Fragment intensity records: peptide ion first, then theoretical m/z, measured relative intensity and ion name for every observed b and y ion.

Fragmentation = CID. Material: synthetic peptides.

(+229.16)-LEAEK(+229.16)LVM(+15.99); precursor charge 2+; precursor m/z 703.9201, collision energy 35
343.254|2.0 [b1]
472.297|3.0 [b2]
515.321|4.0 [b5++]
571.863|7.0 [b6++]
621.397|18.0 [b7++]
672.377|100.0 [b4]
735.464|1.0 [y4]
935.543|2.0 [y6]
1064.586|1.0 [y7]

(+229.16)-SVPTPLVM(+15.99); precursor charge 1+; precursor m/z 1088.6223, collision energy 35
317.202|3.0 [b1]
416.271|21.0 [b2]
475.258|16.0 [y4]
513.323|1.0 [b3]
614.371|29.0 [b4]
673.359|26.0 [y6]
772.427|5.0 [y7]
824.508|27.0 [b6]
923.576|100.0 [b7]

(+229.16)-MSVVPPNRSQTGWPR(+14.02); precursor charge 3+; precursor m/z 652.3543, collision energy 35
189.135|5.0 [y1]
286.187|16.0 [y2]
361.211|18.0 [b1]
423.217|7.0 [y7++]
448.243|25.0 [b2]
472.267|10.0 [y3]
501.267|17.0 [y8++]
529.288|29.0 [y4]
547.311|97.0 [b3]
555.818|29.0 [b8++]
558.289|9.0 [y9++]
599.334|24.0 [b9++]
606.815|15.0 [y10++]
646.380|80.0 [b4]
655.342|3.0 [y11++]
663.364|7.0 [b10++]
704.876|33.0 [y12++]
713.887|8.0 [b11++]
742.398|45.0 [b12++]
743.432|8.0 [b5]
754.410|24.0 [y13++]
758.394|13.0 [y6]
797.926|54.0 [y14++]
835.438|100.0 [b13++]
840.485|4.0 [b6]
845.426|36.0 [y7]
883.964|20.0 [b14++]
954.528|2.0 [b7]
1001.528|2.0 [y8]
1115.570|4.0 [y9]
1197.661|1.0 [b9]
1309.676|3.0 [y11]
1483.789|2.0 [b12]

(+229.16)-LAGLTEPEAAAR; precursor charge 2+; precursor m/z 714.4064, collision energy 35
246.156|1.0 [y2]
317.193|2.0 [y3]
343.254|31.0 [b1]
388.230|36.0 [y4]
414.291|22.0 [b2]
471.313|19.0 [b3]
584.397|31.0 [b4]
614.326|98.0 [y6]
685.445|21.0 [b5]
743.368|9.0 [y7]
814.487|100.0 [b6]
844.416|29.0 [y8]
911.540|1.0 [b7]
957.500|10.0 [y9]
1014.521|41.0 [y10]
1040.583|31.0 [b8]
1085.559|63.0 [y11]
1111.620|7.0 [b9]
1182.657|7.0 [b10]
1253.694|11.0 [b11]

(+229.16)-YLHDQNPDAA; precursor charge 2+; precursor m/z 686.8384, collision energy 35
373.172|14.0 [y4]
393.234|1.0 [b1]
443.735|4.0 [b5++]
487.215|9.0 [y5]
500.756|28.0 [b6++]
506.318|3.0 [b2]
549.282|10.0 [b7++]
606.796|88.0 [b8++]
615.273|5.0 [y6]
642.315|100.0 [b9++]
643.377|30.0 [b3]
730.300|1.0 [y7]
758.403|8.0 [b4]
867.359|2.0 [y8]
886.462|10.0 [b5]
1000.505|32.0 [b6]
1097.558|2.0 [b7]

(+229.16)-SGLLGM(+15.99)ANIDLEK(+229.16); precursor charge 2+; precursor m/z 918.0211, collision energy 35
376.276|40.0 [y1]
487.308|40.0 [b3]
600.392|40.0 [b4]
618.402|100.0 [y3]
733.429|40.0 [y4]
846.513|20.0 [y5]
875.486|40.0 [b7]
1031.593|20.0 [y7]
1217.640|60.0 [b10]
1235.650|20.0 [y9]

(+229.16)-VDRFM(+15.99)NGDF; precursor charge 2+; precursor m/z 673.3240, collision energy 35
444.266|11.8 [b2]
590.785|100.0 [b8++]
600.367|29.4 [b3]
902.383|5.9 [y7]

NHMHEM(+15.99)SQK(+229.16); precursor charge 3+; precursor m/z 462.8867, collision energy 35
252.109|27.1 [b2]
252.671|2.1 [y2++]
296.187|4.2 [y3++]
325.129|8.3 [b5++]
369.704|12.5 [y4++]
376.276|47.9 [y1]
383.150|14.6 [b3]
398.647|58.3 [b6++]
434.226|12.5 [y5++]
442.163|75.0 [b7++]
502.755|20.8 [y6++]
504.334|20.8 [y2]
506.192|27.1 [b8++]
520.208|22.9 [b4]
568.276|100.0 [y7++]
591.366|33.3 [y3]
636.805|6.2 [y8++]
649.251|6.2 [b5]
867.444|4.2 [y5]

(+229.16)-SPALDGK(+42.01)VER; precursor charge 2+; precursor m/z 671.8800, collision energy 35
317.202|25.0 [b1]
403.230|1.0 [y3]
470.769|1.0 [b7++]
485.292|4.0 [b3]
513.783|3.0 [y9++]
598.376|6.0 [b4]
630.357|100.0 [y5]
713.403|76.0 [b5]
745.384|6.0 [y6]
770.425|2.0 [b6]
858.468|4.0 [y7]
929.505|2.0 [y8]
940.530|9.0 [b7]
1026.558|48.0 [y9]
1039.599|6.0 [b8]
1168.641|11.0 [b9]

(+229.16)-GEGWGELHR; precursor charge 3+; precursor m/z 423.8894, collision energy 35
156.593|4.0 [y2++]
175.119|27.0 [y1]
213.135|18.0 [y3++]
277.656|7.0 [y4++]
287.192|2.0 [b1]
306.167|72.0 [y5++]
312.178|52.0 [y2]
399.206|10.0 [y6++]
416.234|11.0 [b2]
425.262|9.0 [y3]
427.717|6.0 [y7++]
473.256|92.0 [b3]
548.275|16.0 [b8++]
554.305|37.0 [y4]
611.326|100.0 [y5]
659.335|56.0 [b4]
716.357|27.0 [b5]
845.399|23.0 [b6]
958.483|5.0 [b7]

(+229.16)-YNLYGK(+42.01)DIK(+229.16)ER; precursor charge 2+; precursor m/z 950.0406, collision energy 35
393.234|10.0 [b1]
507.276|24.0 [b2]
558.832|1.0 [y7++]
619.835|4.0 [b8++]
620.361|24.0 [b3]
640.364|4.0 [y8++]
661.419|8.0 [y3]
696.906|4.0 [y9++]
753.927|3.0 [y10++]
774.503|100.0 [y4]
783.424|23.0 [b4]
798.464|9.0 [b9++]
840.445|7.0 [b5]
862.985|15.0 [b10++]
889.530|14.0 [y5]
1010.551|10.0 [b6]
1059.636|5.0 [y6]
1116.657|30.0 [y7]
1125.578|77.0 [b7]
1238.662|4.0 [b8]
1279.721|22.0 [y8]
1392.805|6.0 [y9]
1506.848|10.0 [y10]
1595.920|2.0 [b9]
1724.962|12.0 [b10]

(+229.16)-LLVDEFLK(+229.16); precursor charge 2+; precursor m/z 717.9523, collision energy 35
343.254|36.0 [b1]
376.276|29.0 [y1]
456.338|45.0 [b2]
489.360|20.0 [y2]
490.287|5.0 [y6++]
555.407|34.0 [b3]
636.428|32.0 [y3]
670.434|100.0 [b4]
765.471|85.0 [y4]
799.476|26.0 [b5]
880.498|50.0 [y5]
946.545|19.0 [b6]
979.566|38.0 [y6]
1059.629|20.0 [b7]
1092.650|41.0 [y7]